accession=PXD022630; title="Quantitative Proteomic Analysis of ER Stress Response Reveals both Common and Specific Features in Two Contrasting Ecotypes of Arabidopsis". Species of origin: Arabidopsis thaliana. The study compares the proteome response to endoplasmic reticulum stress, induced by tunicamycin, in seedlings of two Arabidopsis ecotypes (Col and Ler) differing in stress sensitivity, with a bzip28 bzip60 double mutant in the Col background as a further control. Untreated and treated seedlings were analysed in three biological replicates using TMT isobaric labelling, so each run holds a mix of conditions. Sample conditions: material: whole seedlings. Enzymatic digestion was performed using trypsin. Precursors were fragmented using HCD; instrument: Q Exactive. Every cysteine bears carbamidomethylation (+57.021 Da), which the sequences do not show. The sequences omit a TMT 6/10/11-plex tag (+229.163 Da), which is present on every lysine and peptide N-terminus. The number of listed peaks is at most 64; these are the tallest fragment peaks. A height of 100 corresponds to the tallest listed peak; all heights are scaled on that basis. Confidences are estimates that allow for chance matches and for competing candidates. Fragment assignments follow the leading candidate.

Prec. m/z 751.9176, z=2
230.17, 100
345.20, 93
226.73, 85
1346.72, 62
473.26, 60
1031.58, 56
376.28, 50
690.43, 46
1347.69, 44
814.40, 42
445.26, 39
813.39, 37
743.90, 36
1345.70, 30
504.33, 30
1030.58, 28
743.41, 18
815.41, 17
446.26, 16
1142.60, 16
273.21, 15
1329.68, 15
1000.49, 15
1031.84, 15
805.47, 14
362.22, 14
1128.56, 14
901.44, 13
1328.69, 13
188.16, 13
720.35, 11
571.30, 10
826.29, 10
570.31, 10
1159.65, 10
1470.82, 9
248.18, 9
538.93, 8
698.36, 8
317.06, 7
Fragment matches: cleaved tag at 230.17, b1 at 345.20, y1 at 376.28, a2 at 445.26, a2 M+1 at 446.26, b2 at 473.26, y2 at 504.33, b3 at 570.31, y8-NH3++ at 571.30, y4 at 690.43, b4 at 698.36, parent-NH3++ at 743.41, y5 at 805.47, b5 at 813.39, y7 at 1030.58
Best hit: DQPQDSVQK
Est. probability: 90%
Competing matches: none close
Modified residues: only the fixed ones
Molecular formula: C58[13C]8H109N15[15N]2O22
Precursor error: +4.3 ppm
Intensity explained: 49%
Backbone bonds with an ion: 7 of 8
Order not shown by the fragments: S6-V7